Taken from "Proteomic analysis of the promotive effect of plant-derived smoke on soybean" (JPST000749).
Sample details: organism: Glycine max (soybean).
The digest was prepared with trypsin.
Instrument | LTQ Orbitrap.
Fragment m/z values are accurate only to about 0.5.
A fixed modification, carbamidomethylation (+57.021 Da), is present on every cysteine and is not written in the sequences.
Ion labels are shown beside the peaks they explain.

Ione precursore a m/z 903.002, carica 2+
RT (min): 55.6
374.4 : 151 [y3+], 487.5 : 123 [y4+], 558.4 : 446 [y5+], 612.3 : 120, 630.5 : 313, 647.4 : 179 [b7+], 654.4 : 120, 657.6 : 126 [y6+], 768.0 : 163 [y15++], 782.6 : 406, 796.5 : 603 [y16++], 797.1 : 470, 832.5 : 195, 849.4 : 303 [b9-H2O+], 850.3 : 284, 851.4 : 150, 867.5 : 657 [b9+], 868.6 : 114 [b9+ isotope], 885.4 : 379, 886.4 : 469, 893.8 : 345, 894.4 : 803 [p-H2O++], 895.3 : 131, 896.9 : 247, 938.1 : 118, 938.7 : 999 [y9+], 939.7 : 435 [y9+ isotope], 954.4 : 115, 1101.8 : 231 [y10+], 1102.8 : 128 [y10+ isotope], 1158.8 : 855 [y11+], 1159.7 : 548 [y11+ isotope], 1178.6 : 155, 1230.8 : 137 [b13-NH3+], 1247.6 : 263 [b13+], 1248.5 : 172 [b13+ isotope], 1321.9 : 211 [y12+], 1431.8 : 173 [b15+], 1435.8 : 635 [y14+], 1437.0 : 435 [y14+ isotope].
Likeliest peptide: NVGVGGYGYPALVALNLK
Match confidence: 65%
Alternative assignments: NVGVGGYGYPALVALNIK, probability 30%
Mass alone cannot separate the I and L versions.
Measured neutral mass: 1803.989 Da